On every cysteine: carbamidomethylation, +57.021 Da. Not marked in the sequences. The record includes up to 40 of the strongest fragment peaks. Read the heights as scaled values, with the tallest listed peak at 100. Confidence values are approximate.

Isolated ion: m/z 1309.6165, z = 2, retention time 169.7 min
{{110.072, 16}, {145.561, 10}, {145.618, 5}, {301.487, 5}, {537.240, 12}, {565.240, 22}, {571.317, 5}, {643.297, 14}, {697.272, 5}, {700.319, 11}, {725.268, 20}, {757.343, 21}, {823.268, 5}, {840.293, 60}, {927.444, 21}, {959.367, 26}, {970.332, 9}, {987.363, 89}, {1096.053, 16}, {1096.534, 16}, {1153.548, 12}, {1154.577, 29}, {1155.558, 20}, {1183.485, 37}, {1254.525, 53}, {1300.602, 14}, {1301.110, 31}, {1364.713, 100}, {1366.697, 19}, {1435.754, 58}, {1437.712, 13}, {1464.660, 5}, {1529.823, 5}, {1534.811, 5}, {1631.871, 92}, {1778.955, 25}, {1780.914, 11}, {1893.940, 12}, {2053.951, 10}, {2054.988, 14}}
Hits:
1) [+42.0106]-AAENHCDFPVAPIGGLGLGGPGGPCR [0.90]
Mods: acetylation on the N-terminus; Formula: C112H172N34O35S2; Theoretical neutral mass: 2617.2166 Da; Matched intensity: 83%; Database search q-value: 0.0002
Assignments:
{{110.072, 16} imm. H, {145.561, 10} ?, {145.618, 5} ?, {301.487, 5} ?, {537.240, 12} a5, {565.240, 22} b5, {571.317, 5} ?, {643.297, 14} y6, {697.272, 5} a6, {700.319, 11} y7, {725.268, 20} b6, {757.343, 21} y8, {823.268, 5} b7-NH3, {840.293, 60} b7, {927.444, 21} y10, {959.367, 26} a8, {970.332, 9} b8-NH3, {987.363, 89} b8, {1096.053, 16} ?, {1096.534, 16} ?, {1153.548, 12} ?, {1154.577, 29} y13, {1155.558, 20} ?, {1183.485, 37} b10, {1254.525, 53} b11, {1300.602, 14} parent-H2O²⁺, {1301.110, 31} parent-NH3²⁺, {1364.713, 100} y15, {1366.697, 19} ?, {1435.754, 58} y16, {1437.712, 13} ?, {1464.660, 5} b13, {1529.823, 5} ?, {1534.811, 5} y17, {1631.871, 92} y18, {1778.955, 25} y19, {1780.914, 11} ?, {1893.940, 12} ?, {2053.951, 10} ?, {2054.988, 14} b21-H2O}

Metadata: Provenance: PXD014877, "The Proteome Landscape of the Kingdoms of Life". Experimental condition: organism: Gallus gallus; fraction: high-pH fraction 7. The protein sample was treated with trypsin for digestion. Tandem mass spectra were obtained on Q Exactive by means of HCD fragmentation.